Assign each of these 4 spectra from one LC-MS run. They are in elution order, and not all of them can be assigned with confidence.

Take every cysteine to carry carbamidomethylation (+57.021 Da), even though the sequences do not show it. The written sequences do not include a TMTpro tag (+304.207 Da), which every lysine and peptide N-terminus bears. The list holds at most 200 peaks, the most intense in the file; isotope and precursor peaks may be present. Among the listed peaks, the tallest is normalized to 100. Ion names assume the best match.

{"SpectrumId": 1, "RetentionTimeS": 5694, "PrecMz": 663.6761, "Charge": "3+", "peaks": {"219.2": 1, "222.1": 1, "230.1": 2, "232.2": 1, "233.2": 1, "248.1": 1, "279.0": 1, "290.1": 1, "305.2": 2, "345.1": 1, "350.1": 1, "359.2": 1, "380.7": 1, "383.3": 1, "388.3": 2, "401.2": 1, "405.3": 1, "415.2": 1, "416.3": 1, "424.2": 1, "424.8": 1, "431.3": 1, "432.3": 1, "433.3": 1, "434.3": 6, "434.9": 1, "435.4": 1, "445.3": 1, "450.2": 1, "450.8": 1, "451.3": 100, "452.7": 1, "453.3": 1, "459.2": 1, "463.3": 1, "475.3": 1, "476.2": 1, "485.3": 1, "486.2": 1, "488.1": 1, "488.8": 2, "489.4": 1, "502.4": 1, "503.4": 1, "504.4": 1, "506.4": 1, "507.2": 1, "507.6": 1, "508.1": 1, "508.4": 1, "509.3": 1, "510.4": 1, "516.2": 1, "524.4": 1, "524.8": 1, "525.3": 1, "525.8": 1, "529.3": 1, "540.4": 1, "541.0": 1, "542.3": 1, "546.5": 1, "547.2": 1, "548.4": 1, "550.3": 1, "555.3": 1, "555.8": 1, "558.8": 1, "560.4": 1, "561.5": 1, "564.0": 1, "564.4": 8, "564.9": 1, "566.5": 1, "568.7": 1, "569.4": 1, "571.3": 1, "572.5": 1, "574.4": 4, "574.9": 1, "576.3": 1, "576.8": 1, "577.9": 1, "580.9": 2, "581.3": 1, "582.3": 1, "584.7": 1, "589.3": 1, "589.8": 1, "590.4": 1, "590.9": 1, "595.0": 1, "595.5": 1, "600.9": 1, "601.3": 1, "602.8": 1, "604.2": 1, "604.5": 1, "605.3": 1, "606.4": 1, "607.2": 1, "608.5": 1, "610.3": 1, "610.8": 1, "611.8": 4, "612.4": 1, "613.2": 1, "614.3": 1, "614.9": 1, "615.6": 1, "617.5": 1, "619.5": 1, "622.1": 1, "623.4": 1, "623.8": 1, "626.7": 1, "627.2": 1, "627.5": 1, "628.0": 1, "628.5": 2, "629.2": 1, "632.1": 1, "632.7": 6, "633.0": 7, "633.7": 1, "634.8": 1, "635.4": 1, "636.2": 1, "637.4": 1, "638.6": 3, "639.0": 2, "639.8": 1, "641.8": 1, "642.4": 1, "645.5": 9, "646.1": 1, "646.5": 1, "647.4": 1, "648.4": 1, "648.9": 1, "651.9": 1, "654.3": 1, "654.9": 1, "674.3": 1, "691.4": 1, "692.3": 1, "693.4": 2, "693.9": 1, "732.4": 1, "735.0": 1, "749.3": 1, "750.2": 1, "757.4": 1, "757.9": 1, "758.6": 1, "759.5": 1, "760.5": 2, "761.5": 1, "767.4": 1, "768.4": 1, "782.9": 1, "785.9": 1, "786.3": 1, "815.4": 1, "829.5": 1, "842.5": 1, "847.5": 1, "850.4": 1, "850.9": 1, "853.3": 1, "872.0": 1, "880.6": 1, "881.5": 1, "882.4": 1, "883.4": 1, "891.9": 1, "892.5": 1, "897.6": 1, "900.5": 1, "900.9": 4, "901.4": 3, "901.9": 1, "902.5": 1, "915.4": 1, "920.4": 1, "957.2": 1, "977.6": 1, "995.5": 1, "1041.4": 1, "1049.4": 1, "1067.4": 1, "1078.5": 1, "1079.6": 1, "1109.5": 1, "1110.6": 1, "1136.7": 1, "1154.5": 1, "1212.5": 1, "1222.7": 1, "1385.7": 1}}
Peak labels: 611.8 -> b9++, 693.4 -> b10++ +Y, 900.9 -> b14++
Proposed sequence: AVDGISFDLYQGETLG
ID confidence: 60%
Other contenders: anything else (confidence 40%)
Observed mass: 1988.006 Da

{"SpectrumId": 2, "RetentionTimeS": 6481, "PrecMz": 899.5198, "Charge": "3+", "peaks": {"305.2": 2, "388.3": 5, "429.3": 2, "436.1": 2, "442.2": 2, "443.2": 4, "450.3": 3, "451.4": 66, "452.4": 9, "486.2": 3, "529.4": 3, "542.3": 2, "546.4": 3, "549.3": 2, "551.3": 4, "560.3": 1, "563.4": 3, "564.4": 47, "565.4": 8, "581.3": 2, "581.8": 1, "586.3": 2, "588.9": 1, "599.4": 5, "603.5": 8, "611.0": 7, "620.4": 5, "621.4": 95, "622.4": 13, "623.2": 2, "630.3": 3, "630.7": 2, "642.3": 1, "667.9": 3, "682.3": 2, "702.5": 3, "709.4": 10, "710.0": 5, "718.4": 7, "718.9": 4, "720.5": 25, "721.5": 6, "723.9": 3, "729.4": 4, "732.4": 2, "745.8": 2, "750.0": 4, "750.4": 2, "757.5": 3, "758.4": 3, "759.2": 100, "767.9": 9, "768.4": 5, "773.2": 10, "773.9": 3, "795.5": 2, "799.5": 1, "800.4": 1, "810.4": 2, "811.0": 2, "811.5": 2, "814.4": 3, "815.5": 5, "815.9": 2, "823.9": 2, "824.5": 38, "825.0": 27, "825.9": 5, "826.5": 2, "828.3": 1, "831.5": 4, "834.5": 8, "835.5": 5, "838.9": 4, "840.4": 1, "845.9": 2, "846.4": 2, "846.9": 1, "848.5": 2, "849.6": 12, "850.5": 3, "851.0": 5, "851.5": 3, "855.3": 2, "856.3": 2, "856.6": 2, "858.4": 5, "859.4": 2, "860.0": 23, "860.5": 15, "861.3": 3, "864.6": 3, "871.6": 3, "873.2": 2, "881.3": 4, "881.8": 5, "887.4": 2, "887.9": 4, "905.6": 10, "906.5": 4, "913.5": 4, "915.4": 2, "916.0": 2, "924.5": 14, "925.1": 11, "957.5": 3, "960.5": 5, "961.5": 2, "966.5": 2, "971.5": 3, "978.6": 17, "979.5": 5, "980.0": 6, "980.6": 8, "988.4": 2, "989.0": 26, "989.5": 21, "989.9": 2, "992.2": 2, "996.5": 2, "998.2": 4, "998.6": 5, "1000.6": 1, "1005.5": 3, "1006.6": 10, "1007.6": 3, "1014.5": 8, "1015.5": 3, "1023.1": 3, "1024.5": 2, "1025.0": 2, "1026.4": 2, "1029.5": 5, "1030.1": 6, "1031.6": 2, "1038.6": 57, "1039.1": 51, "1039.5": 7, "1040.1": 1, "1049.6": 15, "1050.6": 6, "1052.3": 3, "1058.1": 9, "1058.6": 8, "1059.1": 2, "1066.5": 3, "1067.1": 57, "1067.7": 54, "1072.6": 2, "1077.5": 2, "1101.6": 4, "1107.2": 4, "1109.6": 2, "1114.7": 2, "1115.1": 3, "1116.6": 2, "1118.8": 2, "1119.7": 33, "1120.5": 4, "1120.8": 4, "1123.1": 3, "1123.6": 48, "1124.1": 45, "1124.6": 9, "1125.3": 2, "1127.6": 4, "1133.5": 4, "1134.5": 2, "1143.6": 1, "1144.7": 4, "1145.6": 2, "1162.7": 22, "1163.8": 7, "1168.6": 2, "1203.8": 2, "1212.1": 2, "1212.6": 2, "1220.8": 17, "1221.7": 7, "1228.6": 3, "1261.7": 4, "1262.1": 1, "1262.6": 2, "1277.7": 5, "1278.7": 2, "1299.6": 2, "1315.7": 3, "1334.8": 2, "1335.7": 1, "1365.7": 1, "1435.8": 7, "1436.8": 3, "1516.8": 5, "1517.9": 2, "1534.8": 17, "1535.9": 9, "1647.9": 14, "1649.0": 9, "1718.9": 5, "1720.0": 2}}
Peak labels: 451.4 -> y1+ +K, 564.4 -> y2+ +L, 621.4 -> y3+ +G, 720.5 -> y4+ +V, 849.6 -> y5+ +E, 978.6 -> y6+ +E, 1049.6 -> y7+ +A, 1162.7 -> y8+ +I, 834.5 -> b5+, 905.6 -> b6+ +A, 1006.6 -> b7+ +T, 1119.7 -> b8+ +L, 1220.8 -> b9+ +T, 1277.7 -> b10+ +G, 1334.8 -> b11+ +G, 1435.8 -> b12+ +T, 1534.8 -> b13+ +V, 767.9 -> b13++, 1647.9 -> b14+ +I, 824.5 -> b14++, 1718.9 -> b15+ +A, 860.0 -> b15++, 924.5 -> b16++ +E, 1038.6 -> b18++ +EV, 1067.1 -> b19++ +G, 1123.6 -> b20++ +L, 546.4 -> y2-H2O+, 603.5 -> y3-H2O+, 1031.6 -> y7-H2O+, 1144.7 -> y8-H2O+, 1101.6 -> b8-H2O+, 709.4 -> b12-H2O++, 759.2 -> b13-H2O++, 1058.1 -> b19-H2O++, 989.0 -> b17++ or y17++, 452.4 -> y1+ 13C, 565.4 -> y2+ 13C, 622.4 -> y3+ 13C, 835.5 -> b5+ 13C, 850.5 -> y5+ 13C, 906.5 -> b6+ 13C, 979.5 -> y6+ 13C, 1007.6 -> b7+ 13C, 1050.6 -> y7+ 13C, 1120.5 -> b8+ 13C, 1145.6 -> y8-H2O+ 13C, 1163.8 -> y8+ 13C, 1221.7 -> b9+ 13C, 1278.7 -> b10+ 13C, 1335.7 -> b11+ 13C, 1436.8 -> b12+ 13C, 1535.9 -> b13+ 13C, 1649.0 -> b14+ 13C, 1720.0 -> b15+ 13C
Proposed sequence: MLGDIATLTGGTVIAEEVGLK
ID confidence: 99%
Observed mass: 2695.538 Da
Order not fixed by the main ion series: M1-I5

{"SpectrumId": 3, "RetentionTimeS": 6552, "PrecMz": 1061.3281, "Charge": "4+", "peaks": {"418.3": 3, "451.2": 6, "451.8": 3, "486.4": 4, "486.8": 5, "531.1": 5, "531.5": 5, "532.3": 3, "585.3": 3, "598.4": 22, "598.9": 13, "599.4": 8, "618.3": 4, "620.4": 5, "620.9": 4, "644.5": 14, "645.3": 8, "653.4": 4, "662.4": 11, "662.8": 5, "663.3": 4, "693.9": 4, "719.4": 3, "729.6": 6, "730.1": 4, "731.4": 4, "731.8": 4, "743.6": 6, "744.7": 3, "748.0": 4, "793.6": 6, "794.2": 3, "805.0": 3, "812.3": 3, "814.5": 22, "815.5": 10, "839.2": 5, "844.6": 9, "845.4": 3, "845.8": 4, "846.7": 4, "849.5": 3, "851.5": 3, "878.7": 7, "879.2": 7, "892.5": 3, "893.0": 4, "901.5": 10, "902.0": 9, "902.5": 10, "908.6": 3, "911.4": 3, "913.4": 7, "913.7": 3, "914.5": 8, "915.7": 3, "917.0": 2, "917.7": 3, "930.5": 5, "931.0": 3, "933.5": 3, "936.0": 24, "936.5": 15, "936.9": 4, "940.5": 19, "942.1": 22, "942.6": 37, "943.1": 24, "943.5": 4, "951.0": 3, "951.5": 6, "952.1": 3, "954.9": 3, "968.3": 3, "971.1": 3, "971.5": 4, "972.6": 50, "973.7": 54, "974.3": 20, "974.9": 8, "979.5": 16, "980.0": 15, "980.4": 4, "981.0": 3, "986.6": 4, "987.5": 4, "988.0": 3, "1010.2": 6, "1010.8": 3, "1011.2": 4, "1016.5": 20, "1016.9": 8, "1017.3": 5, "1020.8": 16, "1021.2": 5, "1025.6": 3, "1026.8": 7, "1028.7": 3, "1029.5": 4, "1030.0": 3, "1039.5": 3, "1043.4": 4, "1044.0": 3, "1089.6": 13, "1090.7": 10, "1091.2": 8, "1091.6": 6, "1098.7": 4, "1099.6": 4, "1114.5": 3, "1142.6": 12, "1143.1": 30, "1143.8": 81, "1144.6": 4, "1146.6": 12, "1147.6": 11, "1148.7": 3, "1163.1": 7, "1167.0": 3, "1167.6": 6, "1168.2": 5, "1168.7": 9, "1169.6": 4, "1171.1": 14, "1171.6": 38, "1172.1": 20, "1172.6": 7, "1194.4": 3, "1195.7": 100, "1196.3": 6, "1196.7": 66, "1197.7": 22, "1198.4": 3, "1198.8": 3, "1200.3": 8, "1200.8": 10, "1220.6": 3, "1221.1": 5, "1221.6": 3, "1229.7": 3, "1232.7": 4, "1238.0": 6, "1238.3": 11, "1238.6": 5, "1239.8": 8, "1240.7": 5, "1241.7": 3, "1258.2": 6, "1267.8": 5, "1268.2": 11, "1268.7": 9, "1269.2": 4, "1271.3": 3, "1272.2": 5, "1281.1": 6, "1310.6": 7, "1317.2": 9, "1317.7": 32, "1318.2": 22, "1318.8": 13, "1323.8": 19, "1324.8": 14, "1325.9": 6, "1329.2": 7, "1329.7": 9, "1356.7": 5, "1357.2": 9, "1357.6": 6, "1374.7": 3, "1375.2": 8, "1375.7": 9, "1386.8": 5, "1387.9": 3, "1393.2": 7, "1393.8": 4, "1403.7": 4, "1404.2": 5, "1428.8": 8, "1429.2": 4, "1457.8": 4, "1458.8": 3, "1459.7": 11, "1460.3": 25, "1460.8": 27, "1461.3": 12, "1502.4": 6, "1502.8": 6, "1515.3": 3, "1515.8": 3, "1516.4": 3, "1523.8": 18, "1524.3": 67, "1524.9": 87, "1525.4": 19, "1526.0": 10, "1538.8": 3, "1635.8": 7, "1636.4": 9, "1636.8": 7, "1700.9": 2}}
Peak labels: 644.5 -> y5+, 814.5 -> y7+ +AV, 1098.7 -> y10+ +GQV, 1195.7 -> y11+ +P, 598.4 -> y11++, 1323.8 -> y12+ +Q, 662.4 -> y12++, 1142.6 -> y22++, 1171.1 -> y23++ +G, 418.3 -> b1+ +L, 618.3 -> b3+ +AE, 731.4 -> b4+ +L, 844.6 -> b5+ +L, 901.5 -> b6+ +G, 972.6 -> b7+ +A, 1168.7 -> b9+ +PV, 1239.8 -> b10+ +A, 1386.8 -> b11+ +F, 1268.2 -> b23++, 1317.7 -> b24++ +V, 1460.3 -> b27++ +DGL, 1524.3 -> b28++ +Q, 815.5 -> y7+ 13C, 845.4 -> b5+ 13C, 1169.6 -> b9+ 13C, 1240.7 -> b10+ 13C, 1324.8 -> y12+ 13C, 1387.9 -> b11+ 13C
Proposed sequence: LAELLGAPVAFAQ(+0.98)DTVGPAAHEAVDGLQPGQVAVIENLR
ID confidence: 40%
Other contenders: LAELLGAPVAFAQDTVGPAAHEAVDGLQPGQVAVIENLR with an M+1 precursor (confidence 35%); LAELLGAPVAFAQDTVGPAAHEAVDGLQ(+0.98)PGQVAVIENLR (confidence 5%); anything else (confidence 20%)
Observed mass: 4241.283 Da

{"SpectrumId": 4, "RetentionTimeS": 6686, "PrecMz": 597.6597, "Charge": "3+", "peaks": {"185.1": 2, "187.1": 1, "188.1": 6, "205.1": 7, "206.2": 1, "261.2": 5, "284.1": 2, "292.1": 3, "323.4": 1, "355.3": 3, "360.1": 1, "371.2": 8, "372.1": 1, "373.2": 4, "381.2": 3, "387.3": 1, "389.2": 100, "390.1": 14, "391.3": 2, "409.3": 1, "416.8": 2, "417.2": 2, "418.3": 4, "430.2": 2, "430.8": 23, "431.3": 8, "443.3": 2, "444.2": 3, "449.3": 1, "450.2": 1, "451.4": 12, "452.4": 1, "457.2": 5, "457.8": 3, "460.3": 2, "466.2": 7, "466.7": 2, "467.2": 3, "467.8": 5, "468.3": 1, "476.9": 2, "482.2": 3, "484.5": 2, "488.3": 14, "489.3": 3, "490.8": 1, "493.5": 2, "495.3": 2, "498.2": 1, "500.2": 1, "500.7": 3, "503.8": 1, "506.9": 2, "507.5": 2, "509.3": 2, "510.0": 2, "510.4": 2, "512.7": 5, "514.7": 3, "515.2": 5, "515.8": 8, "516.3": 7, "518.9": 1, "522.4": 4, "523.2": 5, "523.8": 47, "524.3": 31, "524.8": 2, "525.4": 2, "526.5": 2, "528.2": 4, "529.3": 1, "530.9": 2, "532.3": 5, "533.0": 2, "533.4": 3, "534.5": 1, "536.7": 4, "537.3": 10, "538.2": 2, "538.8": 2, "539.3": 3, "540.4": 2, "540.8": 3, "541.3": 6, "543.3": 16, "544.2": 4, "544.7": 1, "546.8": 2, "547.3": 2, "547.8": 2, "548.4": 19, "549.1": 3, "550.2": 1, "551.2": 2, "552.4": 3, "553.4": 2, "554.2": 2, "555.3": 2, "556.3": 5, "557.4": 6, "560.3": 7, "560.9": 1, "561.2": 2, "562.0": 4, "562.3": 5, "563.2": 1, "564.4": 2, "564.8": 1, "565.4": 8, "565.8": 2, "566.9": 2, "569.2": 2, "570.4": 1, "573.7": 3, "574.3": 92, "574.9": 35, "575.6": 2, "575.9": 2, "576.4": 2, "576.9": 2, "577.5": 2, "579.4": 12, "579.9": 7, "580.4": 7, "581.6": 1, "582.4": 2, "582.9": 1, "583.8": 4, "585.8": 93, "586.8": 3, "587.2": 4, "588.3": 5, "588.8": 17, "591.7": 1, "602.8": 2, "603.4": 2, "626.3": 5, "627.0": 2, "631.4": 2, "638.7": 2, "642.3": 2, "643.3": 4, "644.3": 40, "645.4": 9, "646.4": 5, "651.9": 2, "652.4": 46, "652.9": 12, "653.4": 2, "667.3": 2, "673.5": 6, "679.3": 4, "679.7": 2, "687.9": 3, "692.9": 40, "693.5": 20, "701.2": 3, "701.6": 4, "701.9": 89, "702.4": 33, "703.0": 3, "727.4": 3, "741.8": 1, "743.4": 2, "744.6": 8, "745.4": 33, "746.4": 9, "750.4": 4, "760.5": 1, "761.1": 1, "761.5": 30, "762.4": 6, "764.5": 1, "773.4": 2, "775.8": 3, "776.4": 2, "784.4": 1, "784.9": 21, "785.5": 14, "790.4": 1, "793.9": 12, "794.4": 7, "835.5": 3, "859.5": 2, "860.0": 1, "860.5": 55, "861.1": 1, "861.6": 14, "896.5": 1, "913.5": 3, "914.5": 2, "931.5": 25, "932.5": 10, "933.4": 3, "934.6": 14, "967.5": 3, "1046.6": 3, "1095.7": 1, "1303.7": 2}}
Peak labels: 205.1 -> y1+ +W, 292.1 -> y2+ +S, 389.2 -> y3+ +P, 488.3 -> y4+ +V, 587.2 -> y5+ +V, 644.3 -> y6+ +G, 745.4 -> y7+ +T, 931.5 -> y8+ +W, 418.3 -> b1+ +L, 761.5 -> b4+ +DLD, 860.5 -> b5+ +V, 430.8 -> b5++, 1046.6 -> b6+ +W, 523.8 -> b6++, 574.3 -> b7++ +T, 652.4 -> b9++ +GV, 701.9 -> b10++ +V, 793.9 -> b12++ +PS, 371.2 -> y3-H2O+, 565.4 -> b7-H2O++, 692.9 -> b10-H2O++, 784.9 -> b12-H2O++, 372.1 -> y3-H2O+ 13C, 390.1 -> y3+ 13C, 489.3 -> y4+ 13C, 645.4 -> y6+ 13C, 746.4 -> y7+ 13C, 762.4 -> b4+ 13C, 932.5 -> y8+ 13C
Proposed sequence: LDLDVWTGVVPSW
ID confidence: 99%
Observed mass: 1789.957 Da
Order not fixed by the main ion series: D2-D4

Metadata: Origin (species): Streptomyces formicae. Sample details: material: whole-cell biomass; medium: SFM agar; time: 5 days growth. The enzyme used for digestion was trypsin. Acquired on Orbitrap Eclipse with CID. Expect fragment mass errors of up to 0.5 m/z.